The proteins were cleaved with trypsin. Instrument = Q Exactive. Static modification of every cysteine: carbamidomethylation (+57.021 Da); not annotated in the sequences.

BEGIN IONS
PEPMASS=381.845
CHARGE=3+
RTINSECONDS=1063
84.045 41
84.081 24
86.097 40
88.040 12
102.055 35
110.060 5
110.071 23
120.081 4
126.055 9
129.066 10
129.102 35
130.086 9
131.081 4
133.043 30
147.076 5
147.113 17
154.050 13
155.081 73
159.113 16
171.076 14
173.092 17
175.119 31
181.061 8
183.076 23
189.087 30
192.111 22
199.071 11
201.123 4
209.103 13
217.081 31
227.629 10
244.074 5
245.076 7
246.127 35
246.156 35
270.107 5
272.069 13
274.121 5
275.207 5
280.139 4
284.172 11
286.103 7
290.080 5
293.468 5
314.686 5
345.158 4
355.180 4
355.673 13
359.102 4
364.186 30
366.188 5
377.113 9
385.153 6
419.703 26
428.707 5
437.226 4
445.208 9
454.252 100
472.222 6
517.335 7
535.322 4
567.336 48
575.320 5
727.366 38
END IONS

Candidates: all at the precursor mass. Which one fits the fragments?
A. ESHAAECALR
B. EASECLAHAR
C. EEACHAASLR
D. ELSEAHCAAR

EASECLAHAR, candidate B. b and y ions matched: 2 for A, 11 for B, 2 for C and 2 for D.

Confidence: 99%
Assigned peaks:
84.045 E-H2O immonium
86.097 L/I immonium
102.055 a(1)
110.071 H immonium
133.043 C(cam) immonium
173.092 a(2)
175.119 y(1)
183.076 b(2)-H2O
189.087 int(SE-CO)
192.111 y(3)(2+)
199.071 int(SE-H2O)
209.103 int(AH)
217.081 int(SE)
227.629 y(4)(2+)
246.127 int(CL-CO)
246.156 y(2)
270.107 b(3)-H2O
272.069 int(EC-H2O)
274.121 int(CL)
280.139 int(AHA)
284.172 y(5)(2+)
290.080 int(EC)
345.158 int(CLA)
355.673 y(6)-NH3(2+)
359.102 int(SEC-H2O)
364.186 y(6)(2+)
366.188 y(3)-NH3
377.113 int(SEC)
419.703 y(7)-H2O(2+)
428.707 y(7)(2+)
437.226 y(4)-NH3
454.252 y(4)
472.222 y(8)(2+)
567.336 y(5)
727.366 y(6)